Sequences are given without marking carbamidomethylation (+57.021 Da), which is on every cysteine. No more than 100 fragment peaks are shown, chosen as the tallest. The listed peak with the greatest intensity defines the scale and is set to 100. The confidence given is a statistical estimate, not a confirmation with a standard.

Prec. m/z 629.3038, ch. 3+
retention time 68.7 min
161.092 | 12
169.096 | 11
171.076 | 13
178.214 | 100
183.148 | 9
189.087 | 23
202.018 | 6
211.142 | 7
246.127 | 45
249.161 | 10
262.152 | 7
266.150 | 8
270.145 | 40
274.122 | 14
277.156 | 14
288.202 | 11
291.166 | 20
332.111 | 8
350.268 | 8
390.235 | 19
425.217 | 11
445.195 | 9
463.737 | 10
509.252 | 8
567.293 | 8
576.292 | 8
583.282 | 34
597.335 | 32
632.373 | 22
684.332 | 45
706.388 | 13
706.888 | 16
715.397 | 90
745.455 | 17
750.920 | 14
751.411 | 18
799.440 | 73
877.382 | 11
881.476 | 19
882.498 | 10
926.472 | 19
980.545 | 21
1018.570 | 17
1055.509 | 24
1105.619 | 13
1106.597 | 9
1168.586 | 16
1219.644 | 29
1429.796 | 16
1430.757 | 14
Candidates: {"CLEDSILEK[+114.0429]TSAYSR": "confident"}
Elemental formula: C78H128N22O30S
Calculated monoisotopic mass: 1884.8887 Da
Matched intensity: 24%
Backbone bonds with an ion: 8 of 14
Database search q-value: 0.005
From protein: E3 ubiquitin-protein ligase RNF213 (RNF213, Q63HN8)
Location: 4177-4191
Species: Homo sapiens
Specificity: one end was not made by the enzyme
Order taken from the database: C1-L2, E3-I6, S11-A12, S14-R15
Peak identities: y2 +SR (262.152), y3 +Y (425.217), y5 +SA (583.282), y6 +T (684.332), y7 +K[+114.0429] (926.472), y7 2+ (463.737), y8 +E (1055.509), y9 +L (1168.586), b2 +CL (274.122), y9-NH3 2+ (576.292), a2 (246.127), int(EDS) (332.111), int(LEDS) (445.195)

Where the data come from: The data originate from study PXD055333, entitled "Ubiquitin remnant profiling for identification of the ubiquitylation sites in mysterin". Sample: Homo sapiens. The sample: strain: HEK293T; material: cells; genotype: mysterin RZ finger mutant (H4509A) overexpression; extract: K-ε-GG ubiquitin remnant peptide enrichment. enzyme=trypsin. Fragmentation by HCD; spectra measured on Orbitrap Fusion Lumos.